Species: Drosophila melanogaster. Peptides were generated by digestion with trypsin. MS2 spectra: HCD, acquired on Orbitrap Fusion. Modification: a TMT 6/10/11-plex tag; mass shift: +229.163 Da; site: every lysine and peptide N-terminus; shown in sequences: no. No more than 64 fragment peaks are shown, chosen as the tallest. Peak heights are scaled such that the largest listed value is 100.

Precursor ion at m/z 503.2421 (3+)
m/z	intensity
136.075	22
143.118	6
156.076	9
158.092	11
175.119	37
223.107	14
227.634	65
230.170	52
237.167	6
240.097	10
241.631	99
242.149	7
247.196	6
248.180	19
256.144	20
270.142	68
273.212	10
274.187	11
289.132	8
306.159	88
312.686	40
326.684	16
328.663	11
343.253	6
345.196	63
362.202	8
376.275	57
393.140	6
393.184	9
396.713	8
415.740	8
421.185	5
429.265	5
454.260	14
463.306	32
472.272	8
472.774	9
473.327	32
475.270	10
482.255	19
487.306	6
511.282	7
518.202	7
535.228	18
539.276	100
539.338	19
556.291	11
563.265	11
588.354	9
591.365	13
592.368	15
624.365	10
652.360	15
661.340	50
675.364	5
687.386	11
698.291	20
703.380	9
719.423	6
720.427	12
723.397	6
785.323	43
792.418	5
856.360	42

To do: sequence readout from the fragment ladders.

Precursor record: m/z 503.2421 | charge 3+ | neutral mass 1506.704 Da.

y-ion ladder, read starting at the C-terminus, from H2O plus a proton (19.018):
y1 175.119: +156.101 = R
y2 306.159: +131.040 = M
y3 421.185: +115.026 = D
y4 535.228: +114.043 = N
y5 698.291: +163.063 = Y
y6 785.323: +87.032 = S
y7 856.360: +71.037 = A
MH+ - last y ion: 651.35 = a gap that this step does not resolve

b series, N-terminal end first, starting from the mass of a proton (1.007):
b1 345.196: +344.189 = D with the terminal +229.16
b2 482.255: +137.059 = H
b3 539.276: +57.021 = G
b4 652.360: +113.084 = L/I
b5 723.397: +71.037 = A

Match = DHGLASYNDMR, mass (calc.) = 1506.709 Da. These steps cannot tell L from I.

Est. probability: 99%
Fragment assignments:
  175.119 y1
  306.159 y2
  421.185 y3
  535.228 y4
  698.291 y5
  785.323 y6
  856.360 y7
  345.196 b1
  482.255 b2
  241.631 b2 2+
  539.276 b3
  270.142 b3 2+
  652.360 b4
  326.684 b4 2+
  723.397 b5
  362.202 b5 2+
  158.092 y1-NH3
  289.132 y2-NH3
  518.202 y4-NH3
  792.418 b6-H2O
  396.713 b6-H2O 2+
  454.260 a2
  511.282 a3
  624.365 a4
  242.149 internal GLA
  393.140 internal YND
  136.075 immonium Y
  230.170 intact tag